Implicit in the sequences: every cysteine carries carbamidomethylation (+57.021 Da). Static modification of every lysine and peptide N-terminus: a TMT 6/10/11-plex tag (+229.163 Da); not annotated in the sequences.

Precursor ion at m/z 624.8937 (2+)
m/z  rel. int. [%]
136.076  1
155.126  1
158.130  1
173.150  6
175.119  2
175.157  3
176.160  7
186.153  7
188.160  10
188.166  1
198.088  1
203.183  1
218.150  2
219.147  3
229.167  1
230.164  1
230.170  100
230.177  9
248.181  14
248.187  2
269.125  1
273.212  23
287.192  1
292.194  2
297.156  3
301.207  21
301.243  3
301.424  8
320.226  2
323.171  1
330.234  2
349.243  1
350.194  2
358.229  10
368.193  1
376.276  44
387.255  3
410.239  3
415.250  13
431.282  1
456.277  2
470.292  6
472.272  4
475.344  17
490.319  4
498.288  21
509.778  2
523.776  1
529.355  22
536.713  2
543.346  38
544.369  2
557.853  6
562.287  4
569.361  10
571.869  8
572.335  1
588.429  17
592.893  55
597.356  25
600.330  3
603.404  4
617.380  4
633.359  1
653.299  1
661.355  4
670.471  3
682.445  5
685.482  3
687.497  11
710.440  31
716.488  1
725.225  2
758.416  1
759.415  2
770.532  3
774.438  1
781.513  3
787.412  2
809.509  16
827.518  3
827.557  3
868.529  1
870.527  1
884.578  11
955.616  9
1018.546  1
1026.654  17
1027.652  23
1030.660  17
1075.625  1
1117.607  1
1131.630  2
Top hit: AGGM(ox)VLVK, probability 99%
Calculated monoisotopic mass: 1247.7677 Da | Mass error: +4.1 ppm | Share of listed intensity explained: 58% | Backbone bonds with an ion: 7 of 7 | Protein match: SRC kinase signaling inhibitor 1 (Srcin1, Q9QWI6) | Residues: 452-459
Interpreted peaks:
m/z 230.170: intact tag
m/z 592.893: precursor-CH4SO^2
m/z 376.276: y1
m/z 710.440: b6-CH4SO
m/z 597.356: b5-CH4SO
m/z 273.212: a1
m/z 498.288: b4-CH4SO
m/z 301.207: b1
m/z 475.344: y2
m/z 588.429: y3
m/z 809.509: b7-CH4SO
m/z 415.250: b3
m/z 884.578: y7-CH4SO
m/z 687.497: y4
m/z 358.229: b2
m/z 562.287: b4
m/z 661.355: b5
m/z 770.532: y5-CH4SO
m/z 670.471: y4-NH3
m/z 827.557: y6-CH4SO
m/z 387.255: a3
m/z 330.234: a2
m/z 633.359: a5
m/z 774.438: b6

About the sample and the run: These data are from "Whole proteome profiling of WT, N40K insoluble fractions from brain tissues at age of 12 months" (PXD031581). Species of origin: Mus musculus. Sample details: run type: fraction series; material: hippocampus; time: 12 months of age; extract: RIPA-insoluble fraction (8 M urea, 2% SDS); tmt mix: wild type and N40K transgenic; fraction: 15. Digestion of the proteins employed trypsin. Fragmentation by HCD; spectra measured on Q Exactive HF.